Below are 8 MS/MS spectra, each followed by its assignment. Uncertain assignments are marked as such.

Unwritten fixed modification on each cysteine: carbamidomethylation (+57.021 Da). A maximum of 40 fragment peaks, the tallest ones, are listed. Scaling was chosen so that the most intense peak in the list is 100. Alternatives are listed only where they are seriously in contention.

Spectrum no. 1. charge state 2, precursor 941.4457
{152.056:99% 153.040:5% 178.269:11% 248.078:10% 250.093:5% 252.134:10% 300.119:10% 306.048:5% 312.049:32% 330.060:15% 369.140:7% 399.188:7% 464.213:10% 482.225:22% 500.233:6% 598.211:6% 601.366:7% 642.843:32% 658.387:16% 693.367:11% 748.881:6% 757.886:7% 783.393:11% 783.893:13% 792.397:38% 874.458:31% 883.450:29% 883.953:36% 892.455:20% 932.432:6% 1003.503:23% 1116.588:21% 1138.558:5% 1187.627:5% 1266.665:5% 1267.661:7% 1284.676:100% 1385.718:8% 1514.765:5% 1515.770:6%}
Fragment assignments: 399.188 [b4-H3PO4], 500.233 [b5-H3PO4], 598.211 [b5], 601.366 [y5], 642.843 [y12++], 658.387 [y6], 693.367 [y13++], 748.881 [y14-H2O++], 757.886 [y14++], 792.397 [y15-H3PO4++], 874.458 [y8], 892.455 [precursor-H3PO4++], 932.432 [precursor-H2O++], 1003.503 [y9], 1116.588 [y10], 1187.627 [y11], 1266.665 [y12-H2O], 1267.661 [y12-NH3], 1284.676 [y12], 1385.718 [y13], 1514.765 [y14], 1515.770 [y14 M+1]
Proposed peptide: LSS[+79.9663]ETPALESEGPQTKK
Estimated confidence: moderate, 80%
Other candidates: LS[+79.9663]SETPALESEGPQTKK [very weak, 15%]
These differ only in where the modification sits.

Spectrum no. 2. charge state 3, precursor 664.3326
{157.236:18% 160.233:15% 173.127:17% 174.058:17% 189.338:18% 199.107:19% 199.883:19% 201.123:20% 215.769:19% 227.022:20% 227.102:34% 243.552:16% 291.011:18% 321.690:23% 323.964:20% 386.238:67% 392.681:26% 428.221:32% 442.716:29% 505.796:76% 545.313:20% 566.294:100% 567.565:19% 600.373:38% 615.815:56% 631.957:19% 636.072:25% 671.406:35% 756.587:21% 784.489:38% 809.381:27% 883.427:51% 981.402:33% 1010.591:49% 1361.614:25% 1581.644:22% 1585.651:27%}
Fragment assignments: -
Proposed peptide: no confident match

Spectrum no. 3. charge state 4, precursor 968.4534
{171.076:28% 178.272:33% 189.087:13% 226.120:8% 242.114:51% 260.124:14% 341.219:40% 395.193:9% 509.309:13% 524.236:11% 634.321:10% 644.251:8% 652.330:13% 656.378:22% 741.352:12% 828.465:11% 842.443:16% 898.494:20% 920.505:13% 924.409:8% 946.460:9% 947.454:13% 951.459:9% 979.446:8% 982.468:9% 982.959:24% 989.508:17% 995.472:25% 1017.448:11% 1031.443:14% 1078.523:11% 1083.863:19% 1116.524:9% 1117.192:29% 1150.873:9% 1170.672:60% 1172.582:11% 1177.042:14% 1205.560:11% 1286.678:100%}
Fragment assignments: -
Proposed peptide: no confident match

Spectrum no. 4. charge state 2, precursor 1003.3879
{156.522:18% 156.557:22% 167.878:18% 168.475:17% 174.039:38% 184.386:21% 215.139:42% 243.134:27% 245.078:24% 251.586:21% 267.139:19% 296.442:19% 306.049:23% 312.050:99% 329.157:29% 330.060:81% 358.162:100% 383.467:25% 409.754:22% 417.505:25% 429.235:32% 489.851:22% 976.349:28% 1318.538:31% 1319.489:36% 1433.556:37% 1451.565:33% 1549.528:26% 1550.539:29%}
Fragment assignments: -
Proposed peptide: no confident match

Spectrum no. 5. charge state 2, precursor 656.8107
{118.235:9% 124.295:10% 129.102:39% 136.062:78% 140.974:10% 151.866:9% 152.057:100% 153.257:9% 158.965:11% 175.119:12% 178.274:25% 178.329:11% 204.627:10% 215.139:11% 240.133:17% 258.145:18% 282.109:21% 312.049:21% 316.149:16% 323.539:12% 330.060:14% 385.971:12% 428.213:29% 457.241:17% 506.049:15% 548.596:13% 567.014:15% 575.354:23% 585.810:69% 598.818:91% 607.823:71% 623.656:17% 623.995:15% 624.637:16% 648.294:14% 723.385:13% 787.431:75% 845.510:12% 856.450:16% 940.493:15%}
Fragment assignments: 175.119 [y1], 240.133 [b2-H2O], 258.145 [b2], 316.149 [internal-DSI], 428.213 [b4-H3PO4], 575.354 [y5], 607.823 [precursor-H3PO4++], 648.294 [precursor-NH3++], 787.431 [y7], 856.450 [y8-H3PO4]
Proposed peptide: KETS[+79.9663]PDSISIR
Estimated confidence: strong, 95%

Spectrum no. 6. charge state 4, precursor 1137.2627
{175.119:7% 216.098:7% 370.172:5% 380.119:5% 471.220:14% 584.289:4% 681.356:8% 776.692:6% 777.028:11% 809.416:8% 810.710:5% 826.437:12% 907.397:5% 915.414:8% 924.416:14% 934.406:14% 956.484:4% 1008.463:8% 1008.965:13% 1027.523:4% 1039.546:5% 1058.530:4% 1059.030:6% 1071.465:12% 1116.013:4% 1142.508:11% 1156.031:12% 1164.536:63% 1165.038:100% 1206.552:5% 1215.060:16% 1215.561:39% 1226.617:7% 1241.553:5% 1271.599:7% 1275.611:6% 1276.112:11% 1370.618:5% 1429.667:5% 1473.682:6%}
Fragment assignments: -
Proposed peptide: not identified

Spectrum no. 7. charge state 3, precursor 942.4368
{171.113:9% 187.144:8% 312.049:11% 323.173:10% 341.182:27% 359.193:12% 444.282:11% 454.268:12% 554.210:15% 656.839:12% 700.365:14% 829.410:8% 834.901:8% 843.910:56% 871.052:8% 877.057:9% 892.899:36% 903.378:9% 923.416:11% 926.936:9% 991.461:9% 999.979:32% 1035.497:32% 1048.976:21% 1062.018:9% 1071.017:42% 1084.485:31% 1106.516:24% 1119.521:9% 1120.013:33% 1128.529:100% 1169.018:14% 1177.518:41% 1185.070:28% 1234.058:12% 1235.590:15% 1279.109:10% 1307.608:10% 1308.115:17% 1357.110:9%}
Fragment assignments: -
Proposed peptide: no confident match

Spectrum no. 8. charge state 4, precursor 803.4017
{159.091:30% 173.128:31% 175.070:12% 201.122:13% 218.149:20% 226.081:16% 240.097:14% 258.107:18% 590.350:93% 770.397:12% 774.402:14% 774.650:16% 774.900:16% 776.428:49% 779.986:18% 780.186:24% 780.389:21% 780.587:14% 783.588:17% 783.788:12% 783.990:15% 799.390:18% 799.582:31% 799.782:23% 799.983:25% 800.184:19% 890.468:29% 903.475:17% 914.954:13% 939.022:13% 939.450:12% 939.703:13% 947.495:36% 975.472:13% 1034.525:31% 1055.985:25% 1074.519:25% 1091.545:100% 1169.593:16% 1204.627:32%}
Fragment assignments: -
Proposed peptide: no peptide assigned

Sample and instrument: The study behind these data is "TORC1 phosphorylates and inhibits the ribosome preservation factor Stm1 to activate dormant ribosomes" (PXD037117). Species listed for the study: Saccharomyces cerevisiae and Homo sapiens. Acquisition was done on Orbitrap Fusion Lumos.